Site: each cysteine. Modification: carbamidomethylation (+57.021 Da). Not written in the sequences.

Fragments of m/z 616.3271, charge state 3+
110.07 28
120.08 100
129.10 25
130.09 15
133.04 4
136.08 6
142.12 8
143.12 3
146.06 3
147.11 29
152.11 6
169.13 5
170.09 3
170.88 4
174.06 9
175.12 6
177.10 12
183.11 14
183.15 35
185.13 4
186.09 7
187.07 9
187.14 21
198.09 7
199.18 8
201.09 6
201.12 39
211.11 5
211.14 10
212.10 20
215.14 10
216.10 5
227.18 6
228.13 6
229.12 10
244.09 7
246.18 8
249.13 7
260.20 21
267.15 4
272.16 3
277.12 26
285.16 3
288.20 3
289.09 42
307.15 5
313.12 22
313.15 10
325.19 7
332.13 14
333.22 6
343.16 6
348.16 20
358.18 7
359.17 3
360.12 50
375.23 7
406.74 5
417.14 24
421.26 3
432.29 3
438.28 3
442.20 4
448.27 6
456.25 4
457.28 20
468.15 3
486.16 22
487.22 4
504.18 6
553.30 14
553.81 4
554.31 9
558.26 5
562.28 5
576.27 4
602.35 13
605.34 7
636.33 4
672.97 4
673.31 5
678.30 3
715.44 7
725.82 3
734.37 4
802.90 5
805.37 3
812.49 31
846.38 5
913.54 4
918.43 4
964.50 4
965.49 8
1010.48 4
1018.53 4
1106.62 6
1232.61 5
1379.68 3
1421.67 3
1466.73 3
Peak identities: 120.08 is F immonium; 129.10 is y(1)-H2O; 130.09 is y(1)-NH3; 147.11 is y(1); 201.12 is a(2); 211.11 is b(2)-H2O; 229.12 is b(2); 260.20 is y(2); 313.15 is int. PNT; 325.19 is int. PIN; 343.16 is int. NID; 348.16 is int. FEA; 358.18 is b(3)-H2O; 359.17 is int. FPN; 375.23 is y(3); 448.27 is y(8)-H2O++; 456.25 is int. INID; 487.22 is b(4)-H2O; 553.30 is int. PINID; 553.81 is y(10)-H2O++; 554.31 is y(10)-NH3++; 558.26 is b(5)-H2O; 576.27 is b(5); 602.35 is y(5); 715.44 is y(6); 812.49 is y(7); 913.54 is y(8); 1106.62 is y(10)-H2O
Leading candidate: EVFEAFPNTPINIDIK
Reliability: 0.99
Alternative assignments: nothing close
Modified residues: none
Molecular formula: C86H131N19O26
Precursor error: +4.4 ppm
Cleavages seen: 9 of 15

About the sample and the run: The biological source of the sample is Homo sapiens. Sample details: strain: 293T; material: cell lysate; genotype: FLAG-DDHD2 overexpression; treatment: oleic acid; extract: anti-FLAG immunoprecipitation. Proteolytic enzyme: trypsin. Mass spectrometer Orbitrap Fusion Lumos, fragmentation HCD.